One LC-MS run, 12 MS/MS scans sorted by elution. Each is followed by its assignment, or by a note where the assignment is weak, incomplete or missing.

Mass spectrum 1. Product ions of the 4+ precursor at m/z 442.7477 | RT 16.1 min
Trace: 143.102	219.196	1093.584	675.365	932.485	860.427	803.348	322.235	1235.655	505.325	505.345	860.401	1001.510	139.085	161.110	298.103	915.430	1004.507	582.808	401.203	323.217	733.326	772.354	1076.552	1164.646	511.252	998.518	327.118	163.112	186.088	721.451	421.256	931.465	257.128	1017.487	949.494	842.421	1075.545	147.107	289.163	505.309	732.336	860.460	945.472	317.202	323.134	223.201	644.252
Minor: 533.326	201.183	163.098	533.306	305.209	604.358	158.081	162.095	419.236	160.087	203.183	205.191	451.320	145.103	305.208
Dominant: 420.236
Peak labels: 305.209 = whole tag, 420.236 = b1, 451.320 = y1, 505.325 = a2, 533.326 = b2, 582.808 = y7++, 604.358 = b3, 721.451 = y3, 1076.552 = y6-NH3, 1093.584 = y6, 1164.646 = y7, 1235.655 = y8
Rank 1: [iTRAQ8plex]-DIAANEENRK[iTRAQ8plex]
Estimated confidence: 99%
Modifications: an iTRAQ 8-plex tag on the N-terminus and an iTRAQ 8-plex tag on K10; Precursor error: -6.7 ppm; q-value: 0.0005; Stretches of unproven order: N5-E7, N8-R9

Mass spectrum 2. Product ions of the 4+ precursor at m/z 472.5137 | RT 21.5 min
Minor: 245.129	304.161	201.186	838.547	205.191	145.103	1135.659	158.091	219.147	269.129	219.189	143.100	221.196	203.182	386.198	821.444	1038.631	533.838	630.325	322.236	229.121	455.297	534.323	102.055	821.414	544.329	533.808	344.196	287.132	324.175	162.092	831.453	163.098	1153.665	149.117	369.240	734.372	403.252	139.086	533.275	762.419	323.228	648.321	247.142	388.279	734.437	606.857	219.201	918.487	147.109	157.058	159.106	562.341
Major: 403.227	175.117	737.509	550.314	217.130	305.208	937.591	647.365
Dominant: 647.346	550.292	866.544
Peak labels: 102.055 = imm E, 158.091 = y1-NH3, 175.117 = y1, 217.130 = internal PF-CO, 219.147 = internal FV-CO, 245.129 = internal PF, 247.142 = internal FV, 287.132 = y2-NH3, 304.161 = y2, 305.208 = whole tag, 324.175 = y5++, 344.196 = internal PFV, 386.198 = y3-NH3, 403.227 = y3, 533.275 = y4-NH3, 533.808 = b4++, 550.292 = y4, 630.325 = y5-NH3, 647.346 = y5, 734.372 = y6, 737.509 = b1, 821.414 = y7, 838.547 = a2, 866.544 = b2, 937.591 = b3, 1135.659 = b5-H2O, 1153.665 = b5
Rank 1: [iTRAQ8plex]-K[iTRAQ8plex]EAESSPFVER
Estimated confidence: 99%
Modifications: an iTRAQ 8-plex tag on the N-terminus and an iTRAQ 8-plex tag on K1; Precursor error: -5.4 ppm; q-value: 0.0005; Stretches of unproven order: none

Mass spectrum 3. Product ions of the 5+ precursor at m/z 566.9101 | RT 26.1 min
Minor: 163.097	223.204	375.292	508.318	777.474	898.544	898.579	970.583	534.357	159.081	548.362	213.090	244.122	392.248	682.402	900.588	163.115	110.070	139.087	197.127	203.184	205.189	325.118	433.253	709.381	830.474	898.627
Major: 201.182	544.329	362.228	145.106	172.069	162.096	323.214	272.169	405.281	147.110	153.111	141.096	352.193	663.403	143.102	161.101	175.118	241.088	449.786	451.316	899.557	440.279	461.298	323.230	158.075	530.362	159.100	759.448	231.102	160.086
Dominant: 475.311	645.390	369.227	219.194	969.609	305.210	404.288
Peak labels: 172.069 = internal GGG, 175.118 = y1, 272.169 = y2, 305.210 = whole tag, 352.193 = y3-NH3, 369.227 = y3, 404.288 = b1, 449.786 = y5++, 475.311 = b2, 534.357 = a3, 544.329 = b3-H2O, 645.390 = b4-H2O, 663.403 = b4, 898.579 = y5, 969.609 = y6
Rank 1: [iTRAQ8plex]-VASTLTEEGGGGGGGGGNVAPK[iTRAQ8plex]PPR
Estimated confidence: 90%
Modifications: an iTRAQ 8-plex tag on the N-terminus and an iTRAQ 8-plex tag on K22; Precursor error: -1.9 ppm; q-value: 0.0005; Stretches of unproven order: S3-T4, L5-V19, P21-K22

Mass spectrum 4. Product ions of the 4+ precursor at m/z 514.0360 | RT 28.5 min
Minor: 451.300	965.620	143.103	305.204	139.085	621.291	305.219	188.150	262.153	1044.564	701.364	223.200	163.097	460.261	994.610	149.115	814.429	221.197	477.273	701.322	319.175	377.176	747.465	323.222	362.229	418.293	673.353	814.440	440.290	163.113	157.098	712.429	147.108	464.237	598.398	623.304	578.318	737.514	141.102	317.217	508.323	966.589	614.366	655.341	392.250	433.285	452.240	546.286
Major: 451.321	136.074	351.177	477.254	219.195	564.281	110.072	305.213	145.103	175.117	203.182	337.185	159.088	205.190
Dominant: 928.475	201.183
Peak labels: 110.072 = imm H, 305.213 = whole tag, 351.177 = b4++, 362.229 = b1, 451.321 = y1, 477.254 = b2, 546.286 = b3-H2O, 598.398 = y2, 673.353 = a4, 701.364 = b4, 712.429 = y3, 814.440 = b5, 928.475 = b6
Rank 1: [iTRAQ8plex]-GDSHLNVQVSNFK[iTRAQ8plex]
Estimated confidence: 99%
Modifications: an iTRAQ 8-plex tag on the N-terminus and an iTRAQ 8-plex tag on K13; Precursor error: -3.1 ppm; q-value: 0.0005; Stretches of unproven order: S3-H4, V7-S10

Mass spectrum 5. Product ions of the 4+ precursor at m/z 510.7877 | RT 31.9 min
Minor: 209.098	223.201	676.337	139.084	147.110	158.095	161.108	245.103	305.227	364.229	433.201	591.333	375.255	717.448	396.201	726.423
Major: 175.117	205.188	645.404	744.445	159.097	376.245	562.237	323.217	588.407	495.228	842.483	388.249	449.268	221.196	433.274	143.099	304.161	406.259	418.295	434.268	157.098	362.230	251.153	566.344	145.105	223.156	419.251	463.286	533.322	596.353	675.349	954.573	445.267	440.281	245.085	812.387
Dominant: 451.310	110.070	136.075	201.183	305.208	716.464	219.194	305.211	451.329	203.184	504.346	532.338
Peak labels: 110.070 = imm H, 136.075 = imm Y, 305.211 = whole tag, 406.259 = b1, 445.267 = b2-H2O, 451.310 = y1, 463.286 = b2, 566.344 = y2, 591.333 = b3, 842.483 = y4
Rank 1: [iTRAQ8plex]-TGQPM[Oxidation]IHIYLDK[iTRAQ8plex]
Estimated confidence: 99%
Modifications: an iTRAQ 8-plex tag on the N-terminus, oxidation on M5 and an iTRAQ 8-plex tag on K12; Precursor error: -5.8 ppm; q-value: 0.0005; Stretches of unproven order: P4-I8, Y9-L10

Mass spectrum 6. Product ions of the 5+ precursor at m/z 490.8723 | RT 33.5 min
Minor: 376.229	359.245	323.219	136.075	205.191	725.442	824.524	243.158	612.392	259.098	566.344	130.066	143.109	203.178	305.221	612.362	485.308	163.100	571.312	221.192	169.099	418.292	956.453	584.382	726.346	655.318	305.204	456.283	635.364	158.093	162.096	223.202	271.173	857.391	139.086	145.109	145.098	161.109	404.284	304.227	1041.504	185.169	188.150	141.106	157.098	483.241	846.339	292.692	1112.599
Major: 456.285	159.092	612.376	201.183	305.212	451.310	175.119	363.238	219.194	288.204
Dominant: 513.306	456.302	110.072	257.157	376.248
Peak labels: 110.072 = imm H, 158.093 = y1-NH3, 175.119 = y1, 257.157 = b2++, 271.173 = y2-NH3, 288.204 = y2, 305.212 = whole tag, 359.245 = y3, 363.238 = b4++, 376.248 = b1, 456.285 = y4, 485.308 = a2, 513.306 = b2, 571.312 = y5, 584.382 = a3, 612.376 = b3, 824.524 = b5
Rank 1: [iTRAQ8plex]-AHVIVMAATNRPNSIDPALR
Estimated confidence: 99%
Modifications: an iTRAQ 8-plex tag on the N-terminus; Precursor error: -11.4 ppm; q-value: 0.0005; Stretches of unproven order: M6-I15

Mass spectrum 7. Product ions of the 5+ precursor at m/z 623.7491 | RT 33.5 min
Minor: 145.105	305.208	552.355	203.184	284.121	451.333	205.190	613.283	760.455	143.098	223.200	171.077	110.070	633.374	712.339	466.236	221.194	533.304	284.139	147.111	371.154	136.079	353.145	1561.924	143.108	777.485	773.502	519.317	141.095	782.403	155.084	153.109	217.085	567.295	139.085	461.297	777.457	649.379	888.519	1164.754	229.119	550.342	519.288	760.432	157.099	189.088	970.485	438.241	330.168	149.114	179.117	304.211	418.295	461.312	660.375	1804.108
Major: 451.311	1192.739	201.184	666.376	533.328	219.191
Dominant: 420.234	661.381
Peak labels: 284.121 = internal PGE, 305.208 = whole tag, 371.154 = internal PGES, 420.234 = b1, 451.311 = y1, 533.328 = b2, 552.355 = y2, 633.374 = a3, 649.379 = y3-H2O, 661.381 = b3, 760.455 = b4, 782.403 = y4, 970.485 = y6, 1192.739 = b5
Rank 1: [iTRAQ8plex]-DLQVK[iTRAQ8plex]PGESLEVIQSTDDTK[iTRAQ8plex]
Estimated confidence: 90%
Modifications: an iTRAQ 8-plex tag on the N-terminus, an iTRAQ 8-plex tag on K5 and an iTRAQ 8-plex tag on K20; Precursor error: -4.3 ppm; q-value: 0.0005; Stretches of unproven order: P6-Q14, S15-T16

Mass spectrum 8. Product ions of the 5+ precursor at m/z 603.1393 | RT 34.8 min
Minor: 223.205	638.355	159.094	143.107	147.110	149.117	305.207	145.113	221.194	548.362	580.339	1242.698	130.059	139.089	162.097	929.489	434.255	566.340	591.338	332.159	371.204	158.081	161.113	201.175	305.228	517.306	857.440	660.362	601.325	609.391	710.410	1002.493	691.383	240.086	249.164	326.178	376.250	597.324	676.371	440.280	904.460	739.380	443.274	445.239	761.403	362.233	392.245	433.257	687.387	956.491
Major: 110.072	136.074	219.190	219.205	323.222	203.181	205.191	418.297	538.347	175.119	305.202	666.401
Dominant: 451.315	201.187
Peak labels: 136.074 = imm Y, 305.202 = y3++, 440.280 = a1, 451.315 = y1, 538.347 = y2, 597.324 = b2, 609.391 = y3, 666.401 = y4, 929.489 = b10++, 1242.698 = b5-NH3
Rank 1: [iTRAQ8plex]-YEK[iTRAQ8plex]ETLENQNLYLVGASK[iTRAQ8plex]
Estimated confidence: 90%
Modifications: an iTRAQ 8-plex tag on the N-terminus, an iTRAQ 8-plex tag on K3 and an iTRAQ 8-plex tag on K18; Precursor error: -4.7 ppm; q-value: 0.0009; Stretches of unproven order: Y1-E2, K3-N10, L11-V14

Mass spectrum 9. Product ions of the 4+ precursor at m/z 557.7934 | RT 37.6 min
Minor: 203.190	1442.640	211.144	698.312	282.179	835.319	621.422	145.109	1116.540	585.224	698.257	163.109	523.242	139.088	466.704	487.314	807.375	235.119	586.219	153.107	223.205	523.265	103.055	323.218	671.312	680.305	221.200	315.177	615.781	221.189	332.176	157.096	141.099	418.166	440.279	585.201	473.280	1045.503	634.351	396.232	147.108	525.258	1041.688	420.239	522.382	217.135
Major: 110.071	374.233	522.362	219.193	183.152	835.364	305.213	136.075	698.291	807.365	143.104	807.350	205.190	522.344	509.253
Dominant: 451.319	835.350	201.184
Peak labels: 110.071 = imm H, 305.213 = whole tag, 451.319 = y1, 522.362 = y2, 621.422 = y3
Rank 1: [iTRAQ8plex]-VHVTQEDFEM[Oxidation]AVAK[iTRAQ8plex]
Estimated confidence: 45%

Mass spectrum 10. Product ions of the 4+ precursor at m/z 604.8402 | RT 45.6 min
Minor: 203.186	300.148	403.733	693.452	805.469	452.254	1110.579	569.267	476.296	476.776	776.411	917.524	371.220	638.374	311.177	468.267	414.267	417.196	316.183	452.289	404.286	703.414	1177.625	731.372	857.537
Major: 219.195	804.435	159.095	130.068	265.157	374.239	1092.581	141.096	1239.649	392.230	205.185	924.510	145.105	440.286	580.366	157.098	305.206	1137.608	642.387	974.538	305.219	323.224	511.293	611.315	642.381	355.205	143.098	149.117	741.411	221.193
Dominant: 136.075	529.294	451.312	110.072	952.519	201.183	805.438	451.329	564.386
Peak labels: 110.072 = imm H, 136.075 = imm Y, 265.157 = b2++, 451.312 = y1, 511.293 = b2-H2O, 529.294 = b2, 611.315 = b7-H2O++, 642.387 = b3, 805.438 = b4, 952.519 = b5, 1239.649 = b7
Rank 1: [iTRAQ8plex]-SHLYFWTLEGNSLIK[iTRAQ8plex]
Estimated confidence: 90%
Modifications: an iTRAQ 8-plex tag on the N-terminus and an iTRAQ 8-plex tag on K15; Precursor error: -3.9 ppm; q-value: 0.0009; Stretches of unproven order: S1-H2, W6-T7, L8-I14

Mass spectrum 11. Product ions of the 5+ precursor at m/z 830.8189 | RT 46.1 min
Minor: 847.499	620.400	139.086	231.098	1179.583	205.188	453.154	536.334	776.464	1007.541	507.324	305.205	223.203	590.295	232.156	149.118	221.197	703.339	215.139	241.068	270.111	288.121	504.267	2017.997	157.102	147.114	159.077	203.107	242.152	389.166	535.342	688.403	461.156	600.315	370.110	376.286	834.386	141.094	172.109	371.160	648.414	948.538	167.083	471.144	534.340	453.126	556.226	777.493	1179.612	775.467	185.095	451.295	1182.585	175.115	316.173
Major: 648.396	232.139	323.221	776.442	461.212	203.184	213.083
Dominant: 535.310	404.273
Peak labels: 232.139 = y2, 376.286 = a1, 461.212 = y4, 507.324 = a2, 590.295 = y8++, 620.400 = a3, 648.414 = b3, 776.464 = b4, 847.499 = b5, 948.538 = b6, 1007.541 = y6, 1179.612 = y8
Rank 1: [iTRAQ8plex]-VMLQATGETITEDDIEELMK[iTRAQ8plex]DGDK[iTRAQ8plex]NNDGR
Estimated confidence: 90%
Modifications: an iTRAQ 8-plex tag on the N-terminus, an iTRAQ 8-plex tag on K20 and an iTRAQ 8-plex tag on K24; Precursor error: -9.5 ppm; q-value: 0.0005; Stretches of unproven order: V1-L3, G7-D21, G22-D23, K24-N25, N26-D27, G28-R29

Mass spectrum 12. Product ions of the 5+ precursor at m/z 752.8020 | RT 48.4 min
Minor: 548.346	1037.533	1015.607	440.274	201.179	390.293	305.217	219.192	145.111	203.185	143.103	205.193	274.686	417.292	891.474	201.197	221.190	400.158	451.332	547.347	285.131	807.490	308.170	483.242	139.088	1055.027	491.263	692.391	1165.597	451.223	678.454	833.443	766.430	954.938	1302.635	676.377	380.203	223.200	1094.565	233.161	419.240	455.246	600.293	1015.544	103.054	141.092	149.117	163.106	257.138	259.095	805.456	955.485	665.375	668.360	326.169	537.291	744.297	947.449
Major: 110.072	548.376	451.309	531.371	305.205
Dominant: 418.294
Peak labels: 110.072 = imm H, 274.686 = y2++, 390.293 = a1, 400.158 = internal FHD, 418.294 = b1, 451.309 = y1, 531.371 = b2, 548.376 = y2, 678.454 = b3, 807.490 = b4, 954.938 = b13++, 1037.533 = b6, 1055.027 = b15++, 1165.597 = b7
Rank 1: [iTRAQ8plex]-IIFEDDQC[Carbamidomethyl]LAFHDISPQAPTHFLVIPK[iTRAQ8plex]
Estimated confidence: 90%
Modifications: an iTRAQ 8-plex tag on the N-terminus, carbamidomethylation on C8 and an iTRAQ 8-plex tag on K27; Precursor error: -5.8 ppm; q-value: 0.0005; Stretches of unproven order: C8-D13, I14-S15, P16-I25

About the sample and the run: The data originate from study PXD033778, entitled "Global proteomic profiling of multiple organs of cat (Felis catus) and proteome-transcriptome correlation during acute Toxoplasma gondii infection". Sample source (organism): Felis catus. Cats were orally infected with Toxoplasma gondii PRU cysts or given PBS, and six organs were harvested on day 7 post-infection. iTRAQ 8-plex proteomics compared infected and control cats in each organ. Recorded for this sample: time: 7 days post-infection. The digest was prepared with trypsin. Instrument = TripleTOF 5600.